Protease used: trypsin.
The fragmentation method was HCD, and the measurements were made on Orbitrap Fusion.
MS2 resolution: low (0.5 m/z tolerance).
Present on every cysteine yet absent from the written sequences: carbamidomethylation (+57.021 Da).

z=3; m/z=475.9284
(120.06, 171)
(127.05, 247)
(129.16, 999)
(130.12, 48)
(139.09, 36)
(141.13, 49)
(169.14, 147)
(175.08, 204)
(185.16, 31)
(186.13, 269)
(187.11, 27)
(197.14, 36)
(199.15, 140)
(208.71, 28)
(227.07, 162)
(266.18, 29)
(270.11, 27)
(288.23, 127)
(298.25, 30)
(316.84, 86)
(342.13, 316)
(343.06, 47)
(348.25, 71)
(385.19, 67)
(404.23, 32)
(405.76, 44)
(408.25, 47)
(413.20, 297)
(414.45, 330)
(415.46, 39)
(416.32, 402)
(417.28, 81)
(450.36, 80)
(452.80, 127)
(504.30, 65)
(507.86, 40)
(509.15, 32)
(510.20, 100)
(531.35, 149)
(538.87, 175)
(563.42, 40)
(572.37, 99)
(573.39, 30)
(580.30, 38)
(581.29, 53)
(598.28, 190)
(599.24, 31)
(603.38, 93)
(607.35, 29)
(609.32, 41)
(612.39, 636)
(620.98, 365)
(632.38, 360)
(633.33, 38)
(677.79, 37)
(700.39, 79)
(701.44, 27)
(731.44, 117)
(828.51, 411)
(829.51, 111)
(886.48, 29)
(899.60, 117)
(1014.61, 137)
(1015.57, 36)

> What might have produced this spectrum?
GKPEDAPVTDLRK, 99%

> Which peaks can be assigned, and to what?
129.16 [y1-H2O]; 169.14 [b2-NH3]; 186.13 [b2]; 208.71 [y3++]; 316.84 [y5++]; 348.25 [b7++]; 405.76 [y7-H2O++]; 414.45 [y11+++ or y7++]; 416.32 [y3]; 417.28 [y3 isotope]; 450.36 [y8++]; 507.86 [y9++]; 510.20 [b5-NH3]; 531.35 [y4]; 572.37 [y10++]; 580.30 [b6-H2O]; 581.29 [b6-NH3]; 598.28 [b6]; 599.24 [b6 isotope]; 620.98 [y11++]; 632.38 [y5]; 633.33 [y5 isotope]; 731.44 [y6]; 828.51 [y7]; 829.51 [y7 isotope]; 899.60 [y8]; 1014.61 [y9]; 1015.57 [y9 isotope]

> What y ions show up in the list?
y3, y4, y5, y6, y7, y8, y9, y10 and y11.